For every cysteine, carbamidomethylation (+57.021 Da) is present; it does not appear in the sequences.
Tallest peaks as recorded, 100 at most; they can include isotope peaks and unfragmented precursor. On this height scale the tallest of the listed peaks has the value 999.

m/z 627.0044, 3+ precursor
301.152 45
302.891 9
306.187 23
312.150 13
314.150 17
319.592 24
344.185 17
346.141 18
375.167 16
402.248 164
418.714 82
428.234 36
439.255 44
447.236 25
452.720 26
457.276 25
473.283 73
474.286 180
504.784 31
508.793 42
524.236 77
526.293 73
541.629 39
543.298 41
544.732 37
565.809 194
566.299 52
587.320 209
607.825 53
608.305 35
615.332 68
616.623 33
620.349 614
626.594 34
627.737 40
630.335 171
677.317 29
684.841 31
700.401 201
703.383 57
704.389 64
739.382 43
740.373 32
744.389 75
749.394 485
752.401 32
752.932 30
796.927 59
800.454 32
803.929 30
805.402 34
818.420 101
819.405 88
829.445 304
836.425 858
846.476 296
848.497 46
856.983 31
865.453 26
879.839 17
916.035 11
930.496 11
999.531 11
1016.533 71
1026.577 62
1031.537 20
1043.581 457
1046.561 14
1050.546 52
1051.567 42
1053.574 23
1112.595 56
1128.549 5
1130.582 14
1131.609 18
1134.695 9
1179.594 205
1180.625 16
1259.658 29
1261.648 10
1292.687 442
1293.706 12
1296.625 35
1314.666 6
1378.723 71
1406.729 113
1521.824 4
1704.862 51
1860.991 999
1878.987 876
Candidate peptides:
#1 KDMVILEK[+86.0368]SEFANLR, 0.90
PTMs: hydroxyisobutyrylation on K8; Intensity explained: 64%; Backbone bonds with an ion: 11 of 14; Order not fixed by the main ion series: K1-M3, N13-L14
Labelled peaks: 346.14 is internal DMV, 375.17 is b3, 402.25 is y3, 418.71 is y7++, 473.28 is y4, 565.81 is b9++, 587.32 is b5, 620.35 is y5, 630.34 is b10++, 700.40 is b6, 703.38 is y11++, 739.38 is b12++, 749.39 is y6, 752.93 is y12++, 818.42 is y7-H2O, 819.41 is y7-NH3, 829.45 is b7, 836.43 is y7, 1043.58 is b8, 1050.55 is y8, 1112.60 is b9-H2O, 1179.59 is y9, 1259.66 is b10, 1292.69 is y10, 1378.72 is a11, 1406.73 is b11, 1704.86 is b14, 1878.99 is parent

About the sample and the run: organism=Mus musculus. Experimental condition: material: kidney. Digested with trypsin. The data come from timsTOF Pro. Fragment m/z values are singly charged equivalents where a charge could be assigned, and as recorded otherwise.